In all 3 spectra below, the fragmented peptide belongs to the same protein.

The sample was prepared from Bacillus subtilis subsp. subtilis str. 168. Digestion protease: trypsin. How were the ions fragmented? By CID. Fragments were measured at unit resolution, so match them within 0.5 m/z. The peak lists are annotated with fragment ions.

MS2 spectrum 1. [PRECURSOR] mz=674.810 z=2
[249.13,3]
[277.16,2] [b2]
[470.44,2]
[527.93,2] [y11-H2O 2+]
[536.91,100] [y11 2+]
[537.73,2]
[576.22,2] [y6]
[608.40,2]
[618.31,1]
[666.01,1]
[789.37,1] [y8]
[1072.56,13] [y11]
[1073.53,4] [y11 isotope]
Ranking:
1. IYPGENVGRGGDD, probability 99%

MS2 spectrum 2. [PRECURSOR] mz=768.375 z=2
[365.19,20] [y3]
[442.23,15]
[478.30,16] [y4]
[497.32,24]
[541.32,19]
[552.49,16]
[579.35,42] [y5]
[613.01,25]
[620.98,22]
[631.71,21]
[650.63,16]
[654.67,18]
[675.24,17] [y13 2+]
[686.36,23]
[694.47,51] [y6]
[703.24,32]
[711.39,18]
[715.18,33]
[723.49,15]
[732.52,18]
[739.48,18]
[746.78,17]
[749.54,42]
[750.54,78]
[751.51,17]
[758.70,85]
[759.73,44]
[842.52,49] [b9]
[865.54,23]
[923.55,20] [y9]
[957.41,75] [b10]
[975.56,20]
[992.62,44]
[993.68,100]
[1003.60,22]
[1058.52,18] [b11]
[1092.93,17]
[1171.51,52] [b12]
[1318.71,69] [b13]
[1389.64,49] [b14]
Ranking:
1. GENVGRGGDDTLFAK, probability 99%

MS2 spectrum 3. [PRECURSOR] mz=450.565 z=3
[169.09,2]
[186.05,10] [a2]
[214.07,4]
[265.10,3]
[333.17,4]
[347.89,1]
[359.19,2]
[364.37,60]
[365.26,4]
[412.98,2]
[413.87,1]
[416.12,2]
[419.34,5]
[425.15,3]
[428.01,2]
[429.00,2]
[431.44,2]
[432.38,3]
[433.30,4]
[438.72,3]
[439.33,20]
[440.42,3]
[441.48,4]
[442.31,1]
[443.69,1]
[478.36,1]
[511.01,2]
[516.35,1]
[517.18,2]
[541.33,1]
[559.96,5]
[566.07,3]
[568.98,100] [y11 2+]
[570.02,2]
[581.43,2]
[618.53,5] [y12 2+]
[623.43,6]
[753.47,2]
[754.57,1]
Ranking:
1. NVGRGGDDTLFAK, probability 99%

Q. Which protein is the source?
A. Large ribosomal subunit protein bL27 (rpmA, P05657).

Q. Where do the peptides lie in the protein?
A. IYPGENVGRGGDD (53-65), GENVGRGGDDTLFAK (56-70), NVGRGGDDTLFAK (58-70).

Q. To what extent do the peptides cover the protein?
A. 19% coverage, from 18 of 94 residues.